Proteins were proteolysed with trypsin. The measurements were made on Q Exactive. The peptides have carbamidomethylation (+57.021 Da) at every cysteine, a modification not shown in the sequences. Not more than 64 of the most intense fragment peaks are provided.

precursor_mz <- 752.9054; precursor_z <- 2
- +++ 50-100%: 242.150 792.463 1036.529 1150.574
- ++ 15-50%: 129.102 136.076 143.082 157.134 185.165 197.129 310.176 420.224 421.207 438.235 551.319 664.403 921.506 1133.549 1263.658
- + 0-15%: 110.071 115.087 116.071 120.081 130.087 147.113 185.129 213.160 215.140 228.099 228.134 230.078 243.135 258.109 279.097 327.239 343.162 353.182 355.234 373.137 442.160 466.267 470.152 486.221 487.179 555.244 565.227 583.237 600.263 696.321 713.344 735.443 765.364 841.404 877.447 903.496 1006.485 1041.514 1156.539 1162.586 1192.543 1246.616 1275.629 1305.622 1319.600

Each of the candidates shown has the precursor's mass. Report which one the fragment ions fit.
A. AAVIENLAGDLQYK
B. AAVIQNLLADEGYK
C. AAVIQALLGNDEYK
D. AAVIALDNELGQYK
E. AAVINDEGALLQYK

Chosen: E (AAVINDEGALLQYK). b and y ions with a match: 9 for A, 7 for B, 7 for C, 8 for D and 16 for E.

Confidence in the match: confident
Annotated peaks: {"y1": 147.113, "y2": 310.176, "y3": 438.235, "y4": 551.319, "y5": 664.403, "y6": 735.443, "y7": 792.463, "y8": 921.506, "y9": 1036.529, "y10": 1150.574, "y11": 1263.658, "b2": 143.082, "b3": 242.150, "b4": 355.234, "b7": 713.344, "b9": 841.404, "y1-18": 129.102, "y1-17": 130.087, "y3-18": 420.224, "y3-17": 421.207, "y8-18": 903.496, "y10-17": 1133.549, "b7-17": 696.321, "a2": 115.087, "a4": 327.239, "AL-28 internal": 157.134, "AL internal": 185.129, "VI-28 internal": 185.165, "VI internal": 213.160, "IN internal": 228.134, "ND internal": 230.078, "EGA internal": 258.109, "IND internal": 343.162, "DEGA internal": 373.137, "Imm-Y": 136.076}